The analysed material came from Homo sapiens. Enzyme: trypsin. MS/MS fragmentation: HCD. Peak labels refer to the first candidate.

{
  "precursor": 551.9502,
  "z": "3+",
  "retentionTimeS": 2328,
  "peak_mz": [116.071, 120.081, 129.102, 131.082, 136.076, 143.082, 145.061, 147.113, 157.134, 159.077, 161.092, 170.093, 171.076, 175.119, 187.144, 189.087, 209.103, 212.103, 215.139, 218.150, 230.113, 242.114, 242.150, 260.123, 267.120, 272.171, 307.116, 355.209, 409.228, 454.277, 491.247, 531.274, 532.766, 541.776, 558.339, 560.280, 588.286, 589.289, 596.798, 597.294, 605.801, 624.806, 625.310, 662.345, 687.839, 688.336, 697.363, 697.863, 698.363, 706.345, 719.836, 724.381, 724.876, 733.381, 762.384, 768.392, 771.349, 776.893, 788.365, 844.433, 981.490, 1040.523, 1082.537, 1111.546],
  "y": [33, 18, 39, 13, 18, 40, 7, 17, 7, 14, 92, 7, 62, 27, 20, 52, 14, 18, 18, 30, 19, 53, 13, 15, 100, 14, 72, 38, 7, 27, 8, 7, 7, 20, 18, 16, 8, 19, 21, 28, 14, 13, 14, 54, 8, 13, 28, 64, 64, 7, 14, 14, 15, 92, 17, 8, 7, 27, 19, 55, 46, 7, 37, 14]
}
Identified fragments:
147.113  y1
218.150  y2
355.209  y3
454.277  y4
697.363  y6
844.433  y7
981.490  y8
491.247  y8^2
1082.537  y9
541.776  y9^2
605.801  y10^2
662.345  y11^2
697.863  y12^2
733.381  y13^2
776.893  y14^2
189.087  b2
260.123  b3
129.102  y1-H2O
532.766  y9-H2O^2
596.798  y10-H2O^2
597.294  y10-NH3^2
724.381  y13-H2O^2
171.076  b2-H2O
242.114  b3-H2O
161.092  a2
131.082  int SA-CO
143.082  int AA
159.077  int SA
209.103  int HA
212.103  int QT-H2O
230.113  int QT
242.150  int LQ
120.081  F immonium
698.363  y12^2 M+1
Proposed peptide: TSAALQTHFNEVHAK
P(correct): 99%
Mods: none
Formula: C72H112N22O23
Share of listed intensity explained: 68%
Bond coverage: 13 of 14
Species: Homo sapiens
Precursor neutral mass: 1652.829 Da